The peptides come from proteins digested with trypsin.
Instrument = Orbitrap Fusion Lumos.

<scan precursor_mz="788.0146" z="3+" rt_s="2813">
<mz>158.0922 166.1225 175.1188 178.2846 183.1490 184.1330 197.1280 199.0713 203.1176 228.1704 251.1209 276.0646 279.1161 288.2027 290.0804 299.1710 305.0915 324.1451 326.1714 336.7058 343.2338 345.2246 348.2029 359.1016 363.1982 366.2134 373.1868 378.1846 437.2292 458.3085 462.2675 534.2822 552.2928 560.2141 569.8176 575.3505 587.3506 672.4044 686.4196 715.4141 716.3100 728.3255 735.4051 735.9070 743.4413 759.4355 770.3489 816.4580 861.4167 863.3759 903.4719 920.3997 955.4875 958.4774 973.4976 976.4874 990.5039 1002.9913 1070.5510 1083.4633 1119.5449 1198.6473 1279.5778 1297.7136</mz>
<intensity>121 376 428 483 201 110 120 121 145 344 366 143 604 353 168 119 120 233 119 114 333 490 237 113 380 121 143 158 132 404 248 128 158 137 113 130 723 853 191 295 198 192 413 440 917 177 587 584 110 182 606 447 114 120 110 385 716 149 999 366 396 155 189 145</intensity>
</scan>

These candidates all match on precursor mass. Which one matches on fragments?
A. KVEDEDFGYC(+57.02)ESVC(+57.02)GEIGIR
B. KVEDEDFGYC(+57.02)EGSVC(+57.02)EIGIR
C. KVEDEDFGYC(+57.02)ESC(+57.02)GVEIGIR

KVEDEDFGYC(+57.02)ESC(+57.02)GVEIGIR, option C. Matched ions (b and y): 14 for A, 13 for B and 16 for C.

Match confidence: 99%
Peak identities: 175.1188 [y_1], 288.2027 [y_2], 345.2246 [y_3], 458.3085 [y_4], 587.3506 [y_5], 686.4196 [y_6], 743.4413 [y_7], 903.4719 [y_8], 990.5039 [y_9], 1119.5449 [y_10], 1279.5778 [y_11], 228.1704 [b_2], 716.3100 [b_6], 863.3759 [b_7], 920.3997 [b_8], 1083.4633 [b_9], 158.0922 [y_1-NH3], 305.0915 [internal SC(+57.02)G]